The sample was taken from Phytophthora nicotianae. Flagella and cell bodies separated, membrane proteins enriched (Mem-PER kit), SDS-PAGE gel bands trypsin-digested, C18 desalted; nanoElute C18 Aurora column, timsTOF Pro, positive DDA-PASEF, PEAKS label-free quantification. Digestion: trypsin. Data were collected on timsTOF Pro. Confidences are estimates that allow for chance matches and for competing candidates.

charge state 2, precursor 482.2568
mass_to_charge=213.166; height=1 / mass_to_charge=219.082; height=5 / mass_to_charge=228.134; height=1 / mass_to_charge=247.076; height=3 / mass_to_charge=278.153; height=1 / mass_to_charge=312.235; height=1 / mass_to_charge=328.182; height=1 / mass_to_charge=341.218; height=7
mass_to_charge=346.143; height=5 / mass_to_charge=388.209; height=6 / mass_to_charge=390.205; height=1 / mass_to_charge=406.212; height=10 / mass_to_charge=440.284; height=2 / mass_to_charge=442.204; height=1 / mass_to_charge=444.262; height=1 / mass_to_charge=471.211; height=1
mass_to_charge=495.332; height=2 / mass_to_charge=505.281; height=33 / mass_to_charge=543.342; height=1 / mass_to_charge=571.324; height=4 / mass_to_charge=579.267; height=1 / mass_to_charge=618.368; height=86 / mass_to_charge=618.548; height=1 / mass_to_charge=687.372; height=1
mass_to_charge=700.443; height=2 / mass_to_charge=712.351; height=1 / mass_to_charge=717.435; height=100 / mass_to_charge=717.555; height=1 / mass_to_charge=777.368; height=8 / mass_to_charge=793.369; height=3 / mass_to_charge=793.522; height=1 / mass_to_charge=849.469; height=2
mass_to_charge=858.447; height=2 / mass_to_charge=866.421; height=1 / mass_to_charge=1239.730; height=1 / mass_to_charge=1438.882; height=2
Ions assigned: 219.08 a2, 228.13 int VQ, 247.08 b2, 278.15 y2, 341.22 int LVQ, 346.14 b3, 406.21 y3, 440.28 int VLVQ, 505.28 y4, 618.37 y5, 717.44 y6
Top hit: DMVLVQMK - 99%
Modified residues: none
Backbone bonds with an ion: 5 of 7
Measured neutral mass: 962.499 Da
Residues the ladder does not order: D1-M2, M7-K8